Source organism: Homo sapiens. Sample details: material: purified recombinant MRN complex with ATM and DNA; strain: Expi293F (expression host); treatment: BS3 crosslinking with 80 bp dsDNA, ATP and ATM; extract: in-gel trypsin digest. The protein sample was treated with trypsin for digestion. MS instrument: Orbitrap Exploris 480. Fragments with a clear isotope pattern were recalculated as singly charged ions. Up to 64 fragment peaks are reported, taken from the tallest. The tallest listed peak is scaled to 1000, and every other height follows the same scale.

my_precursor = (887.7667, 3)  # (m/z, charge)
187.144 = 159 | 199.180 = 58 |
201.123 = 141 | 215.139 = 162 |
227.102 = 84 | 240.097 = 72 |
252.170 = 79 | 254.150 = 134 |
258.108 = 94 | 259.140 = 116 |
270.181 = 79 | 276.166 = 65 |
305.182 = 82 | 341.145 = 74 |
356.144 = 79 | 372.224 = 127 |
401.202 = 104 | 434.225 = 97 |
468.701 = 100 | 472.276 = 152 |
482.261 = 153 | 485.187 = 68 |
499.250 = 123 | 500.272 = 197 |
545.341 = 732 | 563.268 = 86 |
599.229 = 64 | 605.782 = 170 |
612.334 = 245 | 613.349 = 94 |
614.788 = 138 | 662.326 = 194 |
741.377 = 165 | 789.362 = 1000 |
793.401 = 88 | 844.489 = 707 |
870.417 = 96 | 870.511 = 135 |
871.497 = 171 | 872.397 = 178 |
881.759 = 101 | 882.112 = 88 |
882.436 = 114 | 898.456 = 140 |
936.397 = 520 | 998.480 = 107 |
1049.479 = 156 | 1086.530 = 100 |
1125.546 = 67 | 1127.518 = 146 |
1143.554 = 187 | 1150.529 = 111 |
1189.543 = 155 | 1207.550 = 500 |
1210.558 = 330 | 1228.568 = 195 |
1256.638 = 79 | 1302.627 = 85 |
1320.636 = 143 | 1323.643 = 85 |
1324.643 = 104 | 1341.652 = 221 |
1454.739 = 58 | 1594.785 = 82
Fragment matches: y(3)+ +SAK 305.182 | y(4)+ +E 434.225 | y(5)+ +E 563.268 | y(7)+ +PE 789.362 | y(8)+ +M[+15.9949] 936.397 | y(8)++ 468.701 | y(9)+ +I 1049.479 | y(10)+ +T 1150.529 | y(11)+ +G 1207.550 | y(12)+ +L 1320.636 | b(2)+ +[+27.9949]-LK 270.181 | b(4)+ +ND 499.250 | b(5)+ +I 612.334 | b(6)+ +E 741.377 | b(7)+ +E 870.417 | b(8)+ +Q 998.480 | b(9)+ +E 1127.518 | b(10)+ +T 1228.568 | b(10)++ 614.788 | b(11)+ +L 1341.652 | b(12)+ +L 1454.739 | y(2)-NH3+ 201.123 | y(8)-CH4SO+ 872.397 | y(10)-CH4SO+ 1086.530 | y(11)-CH4SO+ 1143.554 | y(11)-H2O+ 1189.543 | y(12)-CH4SO+ 1256.638 | y(12)-H2O+ 1302.627 | b(2)-H2O+ 252.170 | b(10)-H2O+ 1210.558 | b(10)-H2O++ 605.782 | b(11)-H2O+ 1323.643 | b(11)-H2O++ 662.326 | b(14)-H2O+ 1594.785 | parent-H2O+++ 881.759 | int. TL-CO 187.144 | int. TL 215.139 | int. PE 227.102 | int. EQ-H2O 240.097 | int. EQ 258.108 | int. PEE 356.144 | int. PEEE 485.187 | b(11)-H2O+ M+1 1324.643
Best match: [+27.9949]-LKNDIEEQETLLGTIM[+15.9949]PEEESAK, probability 0.60; alternatively LK[+27.9949]NDIEEQETLLGTIM[+15.9949]PEEESAK, probability 0.15
These differ only in where the modification sits.